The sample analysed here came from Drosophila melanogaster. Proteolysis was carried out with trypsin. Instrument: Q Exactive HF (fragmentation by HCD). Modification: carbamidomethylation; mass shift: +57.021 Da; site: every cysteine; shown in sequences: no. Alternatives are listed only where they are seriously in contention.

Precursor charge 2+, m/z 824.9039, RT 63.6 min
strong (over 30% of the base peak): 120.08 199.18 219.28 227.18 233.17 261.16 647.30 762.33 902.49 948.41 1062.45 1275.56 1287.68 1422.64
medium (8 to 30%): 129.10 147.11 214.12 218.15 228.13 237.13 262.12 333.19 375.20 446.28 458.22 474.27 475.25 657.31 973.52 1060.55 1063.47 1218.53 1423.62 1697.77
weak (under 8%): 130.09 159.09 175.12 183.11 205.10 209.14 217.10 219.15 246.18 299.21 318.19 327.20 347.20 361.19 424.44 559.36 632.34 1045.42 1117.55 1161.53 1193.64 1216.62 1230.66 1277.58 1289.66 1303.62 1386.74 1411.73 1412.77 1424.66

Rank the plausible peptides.
LIFGGVNWDGDQEAK - 0.99

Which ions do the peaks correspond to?
120.08 -> imm. F, 129.10 -> y1-18, 130.09 -> y1-17, 147.11 -> y1, 159.09 -> imm. W, 199.18 -> a2, 205.10 -> internal FG, 214.12 -> internal VN, 218.15 -> y2, 227.18 -> b2, 262.12 -> internal FGG, 347.20 -> y3, 375.20 -> internal IFGG, 458.22 -> y4-17, 475.25 -> y4, 647.30 -> y6, 762.33 -> y7, 948.41 -> y8, 1045.42 -> y9-17, 1062.45 -> y9, 1161.53 -> y10, 1218.53 -> y11, 1275.56 -> y12, 1422.64 -> y13
Likely interfering peptide: IFVGGLSAPTTLEDVK (2+), giving 246.18 -> y2, 261.16 -> b2, 474.27 -> b5, 902.49 -> y8, 973.52 -> y9, 1060.55 -> y10, 1230.66 -> y12, 1287.68 -> y13